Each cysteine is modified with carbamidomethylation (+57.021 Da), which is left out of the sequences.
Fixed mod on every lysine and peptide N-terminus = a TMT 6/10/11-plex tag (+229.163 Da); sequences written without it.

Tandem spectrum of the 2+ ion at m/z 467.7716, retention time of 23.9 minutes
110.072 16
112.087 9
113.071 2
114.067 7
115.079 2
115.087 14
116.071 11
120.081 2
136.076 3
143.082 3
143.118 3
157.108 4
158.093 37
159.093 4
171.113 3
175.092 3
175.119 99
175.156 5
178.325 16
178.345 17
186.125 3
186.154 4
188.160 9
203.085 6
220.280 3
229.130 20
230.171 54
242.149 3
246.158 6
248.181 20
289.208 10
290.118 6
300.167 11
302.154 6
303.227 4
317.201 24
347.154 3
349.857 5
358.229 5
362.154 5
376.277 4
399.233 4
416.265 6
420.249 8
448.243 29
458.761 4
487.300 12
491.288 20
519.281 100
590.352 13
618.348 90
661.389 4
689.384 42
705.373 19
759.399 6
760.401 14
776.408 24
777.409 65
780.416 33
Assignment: SMAVAAR (confident)
Monoisotopic mass: 933.5269 Da
Precursor mass error: +1.9 ppm
Share of listed intensity explained: 67%
Marked peaks:
175.12 y1 +R
246.16 y2 +A
416.27 y4 +VA
487.30 y5 +A
317.20 b1 +S
448.24 b2 +M
519.28 b3 +A
618.35 b4 +V
689.38 b5 +A
157.11 y1-H2O
158.09 y1-NH3
229.13 y2-NH3
300.17 y3-NH3
399.23 y4-NH3
289.21 a1
420.25 a2
491.29 a3
590.35 a4
661.39 a5
458.76 p-H2O++
115.09 int AA-CO
143.08 int AA
143.12 int AV-CO
171.11 int AV
203.09 int MA
242.15 int AVA
302.15 int MAV
112.09 R-NH3 immonium
230.17 intact tag

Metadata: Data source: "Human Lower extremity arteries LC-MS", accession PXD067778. The origin of the sample is Homo sapiens. The study screens proteins in lower extremity arteries from patients with type 2 diabetes and from non-diabetic controls to find therapeutic targets for diabetic vascular complications. Three diabetic and three control artery samples, obtained at amputation, were labelled with a 6-plex TMT and measured together in repeated injections. Recorded for this sample: material: lower extremity artery. Digestion was done with trypsin. MS2 spectra: HCD, acquired on TripleTOF 5600.